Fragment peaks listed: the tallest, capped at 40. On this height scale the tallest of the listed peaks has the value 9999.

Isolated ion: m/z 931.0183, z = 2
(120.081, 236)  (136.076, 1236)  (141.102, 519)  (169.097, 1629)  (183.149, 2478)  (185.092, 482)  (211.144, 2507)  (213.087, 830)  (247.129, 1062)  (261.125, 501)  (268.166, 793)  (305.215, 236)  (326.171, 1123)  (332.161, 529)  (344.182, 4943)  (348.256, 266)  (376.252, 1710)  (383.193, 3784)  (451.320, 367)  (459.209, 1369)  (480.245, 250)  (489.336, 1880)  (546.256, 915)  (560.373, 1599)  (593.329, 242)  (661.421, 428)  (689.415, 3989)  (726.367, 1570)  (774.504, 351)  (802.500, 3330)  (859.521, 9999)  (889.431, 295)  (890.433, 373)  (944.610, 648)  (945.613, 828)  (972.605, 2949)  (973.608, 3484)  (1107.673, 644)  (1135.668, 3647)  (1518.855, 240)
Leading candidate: [TMTpro]-AIAELGIYPAVDPLD
Conf.: 99%
Theoretical neutral mass: 1860.0205 Da
Cleavages seen: 11 of 14
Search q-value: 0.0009
Protein match: ATP synthase subunit beta (ATP5F1B, A0A9F2N623)
Position in protein: 390-404
Assigned peaks:
* 136.08 = imm(Y)
* 141.10 = internal PA-CO
* 169.10 = internal PA
* 183.15 = internal PL-CO
* 185.09 = internal DP-CO
* 211.14 = internal PL
* 213.09 = internal DP
* 247.13 = y2+
* 261.13 = internal YP
* 268.17 = internal PAV
* 305.22 = tag ion
* 326.17 = y3-H2O+
* 332.16 = internal YPA
* 344.18 = y3+
* 348.26 = a1+
* 376.25 = b1+
* 383.19 = internal PAVD
* 459.21 = y4+
* 480.25 = internal PAVDP
* 489.34 = b2+
* 560.37 = b3+
* 593.33 = internal PAVDPL
* 661.42 = a4+
* 689.42 = b4+
* 726.37 = y7+
* 774.50 = a5+
* 802.50 = b5+
* 859.52 = b6+
* 889.43 = y8+
* 944.61 = a7+
* 972.61 = b7+
* 973.61 = b7+ 13C
* 1107.67 = a8+
* 1135.67 = b8+

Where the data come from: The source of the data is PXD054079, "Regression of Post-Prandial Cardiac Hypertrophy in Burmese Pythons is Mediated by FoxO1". In terms of species, the sample is from Python bivittatus. Sample conditions: material: heart ventricle tissue; mixed: pooled feeding timepoints (TMT multiplex). Peptides were generated by digestion with trypsin. The data come from Q Exactive HF-X. The software merged each recognised isotope cluster into one peak at charge 1.